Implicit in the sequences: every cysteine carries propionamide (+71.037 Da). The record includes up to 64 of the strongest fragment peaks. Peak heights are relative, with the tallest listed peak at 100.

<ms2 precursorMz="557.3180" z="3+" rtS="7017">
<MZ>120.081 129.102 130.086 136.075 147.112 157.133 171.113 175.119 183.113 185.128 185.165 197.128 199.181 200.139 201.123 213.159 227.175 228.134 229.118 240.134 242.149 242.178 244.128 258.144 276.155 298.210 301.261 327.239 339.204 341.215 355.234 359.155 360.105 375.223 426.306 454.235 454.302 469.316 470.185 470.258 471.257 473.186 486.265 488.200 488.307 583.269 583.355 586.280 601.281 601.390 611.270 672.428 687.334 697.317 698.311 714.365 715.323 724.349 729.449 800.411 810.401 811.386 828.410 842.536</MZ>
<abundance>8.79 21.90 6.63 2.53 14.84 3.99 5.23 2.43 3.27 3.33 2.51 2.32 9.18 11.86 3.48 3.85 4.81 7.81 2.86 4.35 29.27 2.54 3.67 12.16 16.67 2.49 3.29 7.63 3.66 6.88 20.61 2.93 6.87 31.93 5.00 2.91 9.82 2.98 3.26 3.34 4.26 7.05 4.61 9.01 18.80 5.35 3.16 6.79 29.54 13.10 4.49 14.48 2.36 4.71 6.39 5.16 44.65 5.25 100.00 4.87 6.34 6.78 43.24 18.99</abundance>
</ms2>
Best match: NLKDDELLGALIVEK
Reliability: almost certain
Elemental formula: C74H128N18O25
Calculated mass: 1668.9298 Da
Precursor mass error: +1.4 ppm
Bond coverage: 12 of 14
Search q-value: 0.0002
Fragment ions: y1 (147.112) | y2 (276.155) | y3 (375.223) | y4 (488.307) | y5 (601.390) | y6 (672.428) | y7 (729.449) | y8 (842.536) | b2 (228.134) | b4 (471.257) | b5 (586.280) | b6 (715.323) | b7 (828.410) | y1-H2O (129.102) | y1-NH3 (130.086) | y2-H2O (258.144) | b3-NH3 (339.204) | b6-H2O (697.317) | b7-H2O (810.401) | b7-NH3 (811.386) | a2 (200.139) | a6 (687.334) | a7 (800.411) | internal-AL-CO (157.133) | internal-LG (171.113) | internal-AL (185.128) | internal-IV-CO (185.165) | internal-LL-CO (199.181) | internal-VE-CO (201.123) | internal-IV (213.159) | internal-LL (227.175) | internal-VE (229.118) | internal-LGA (242.149) | internal-KD (244.128) | internal-ALI (298.210) | internal-LLGA (355.234) | internal-KDD (359.155) | internal-DDE (360.105) | internal-DDEL (473.186) | internal-KDDE (488.200)

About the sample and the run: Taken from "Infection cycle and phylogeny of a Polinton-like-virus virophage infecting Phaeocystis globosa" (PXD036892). Recorded for this sample: method: Q Exactive HF. The digest was prepared with trypsin. The method of fragmentation was HCD.